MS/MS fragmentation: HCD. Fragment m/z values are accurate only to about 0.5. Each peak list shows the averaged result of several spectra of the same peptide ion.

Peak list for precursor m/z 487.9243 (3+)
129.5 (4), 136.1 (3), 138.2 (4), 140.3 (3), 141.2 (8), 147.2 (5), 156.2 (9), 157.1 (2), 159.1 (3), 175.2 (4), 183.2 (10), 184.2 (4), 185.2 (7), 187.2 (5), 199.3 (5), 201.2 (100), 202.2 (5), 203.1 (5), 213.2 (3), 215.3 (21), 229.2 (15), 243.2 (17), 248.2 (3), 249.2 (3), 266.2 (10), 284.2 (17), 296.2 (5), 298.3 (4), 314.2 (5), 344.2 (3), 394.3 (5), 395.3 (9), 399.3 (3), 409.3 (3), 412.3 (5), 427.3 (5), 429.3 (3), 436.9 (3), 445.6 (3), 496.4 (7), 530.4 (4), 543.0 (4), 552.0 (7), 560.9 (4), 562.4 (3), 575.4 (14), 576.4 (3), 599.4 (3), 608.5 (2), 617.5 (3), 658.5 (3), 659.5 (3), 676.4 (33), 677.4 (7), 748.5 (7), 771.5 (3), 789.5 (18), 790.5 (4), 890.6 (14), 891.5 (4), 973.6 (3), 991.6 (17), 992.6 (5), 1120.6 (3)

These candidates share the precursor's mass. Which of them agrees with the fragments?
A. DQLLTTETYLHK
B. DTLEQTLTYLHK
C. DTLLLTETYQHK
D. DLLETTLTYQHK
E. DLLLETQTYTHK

DLLETTLTYQHK, labeled D. Matched fragment ions of the b and y series: 9 for A, 4 for B, 6 for C, 16 for D and 7 for E.

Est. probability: 0.99
Peak assignments:
201.2: a2
676.4: y5
789.5: y6
991.6: y8
284.2: y2
229.2: b2
575.4: y4
890.6: y7
266.2: y2-H2O
395.3: y6²⁺ or y3-NH3
677.4: y5+i
496.4: y8²⁺
412.3: y3
992.6: y8+i
147.2: y1
790.5: y6+i
560.9: y9²⁺
891.5: y7+i
973.6: y8-H2O
617.5: y10²⁺
771.5: y6-H2O
136.1: immonium Y
576.4: y4+i
1120.6: y9